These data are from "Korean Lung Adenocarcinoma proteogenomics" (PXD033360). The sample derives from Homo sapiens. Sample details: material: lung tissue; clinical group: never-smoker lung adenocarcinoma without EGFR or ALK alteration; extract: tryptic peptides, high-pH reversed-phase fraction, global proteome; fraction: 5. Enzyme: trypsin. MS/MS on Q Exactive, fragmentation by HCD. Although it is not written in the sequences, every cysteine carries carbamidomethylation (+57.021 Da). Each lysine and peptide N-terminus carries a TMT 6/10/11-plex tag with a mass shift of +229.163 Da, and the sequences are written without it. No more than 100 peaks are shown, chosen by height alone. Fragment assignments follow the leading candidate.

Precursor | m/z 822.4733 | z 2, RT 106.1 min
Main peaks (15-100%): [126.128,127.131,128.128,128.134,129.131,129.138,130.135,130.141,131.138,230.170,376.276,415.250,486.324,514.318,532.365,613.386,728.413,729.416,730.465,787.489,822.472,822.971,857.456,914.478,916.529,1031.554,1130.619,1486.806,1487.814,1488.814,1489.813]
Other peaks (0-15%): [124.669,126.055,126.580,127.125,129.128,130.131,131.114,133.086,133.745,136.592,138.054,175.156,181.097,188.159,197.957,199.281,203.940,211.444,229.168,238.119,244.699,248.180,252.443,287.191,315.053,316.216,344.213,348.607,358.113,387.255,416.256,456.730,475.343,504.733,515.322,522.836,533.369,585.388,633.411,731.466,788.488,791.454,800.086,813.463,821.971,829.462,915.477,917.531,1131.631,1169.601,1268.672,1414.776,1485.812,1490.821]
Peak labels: 126.128 tag reporter | 127.125 tag reporter | 127.131 tag reporter | 128.128 tag reporter | 128.134 tag reporter | 129.128 tag reporter | 129.131 tag reporter | 129.138 tag reporter | 130.131 tag reporter | 130.135 tag reporter | 130.141 tag reporter | 131.138 tag reporter | 230.170 cleaved tag | 287.191 b1 | 316.216 a2 | 344.213 b2 | 376.276 y1 | 387.255 a3 | 415.250 b3 | 416.256 b3 isotope | 475.343 y2 | 486.324 a4 | 514.318 b4 | 515.322 b4 isotope | 532.365 y3 | 533.369 y3 isotope | 585.388 a5 | 613.386 b5 | 633.411 y4 | 728.413 b6 | 729.416 b6 isotope | 730.465 y5 | 731.466 y5 isotope | 787.489 y6 | 788.488 y6 isotope | 813.463 precursor-H2O 2+ | 822.472 precursor 2+ | 822.971 precursor 2+ isotope | 829.462 a7 | 857.456 b7 | 914.478 b8 | 915.477 b8 isotope | 916.529 y7 | 917.531 y7 isotope | 1031.554 y8 | 1130.619 y9 | 1131.631 y9 isotope | 1169.601 b11 | 1268.672 b12
Leading candidate: GGAVVDEGPTGVK
Est. probability: 99%
PTMs: only the fixed ones
Formula: C66[13C]8H124N16[15N]2O23
Explained intensity: 88%
Cleavages seen: 12 of 12
Precursor neutral mass: 1642.932 Da
Residues whose order the peaks leave open: none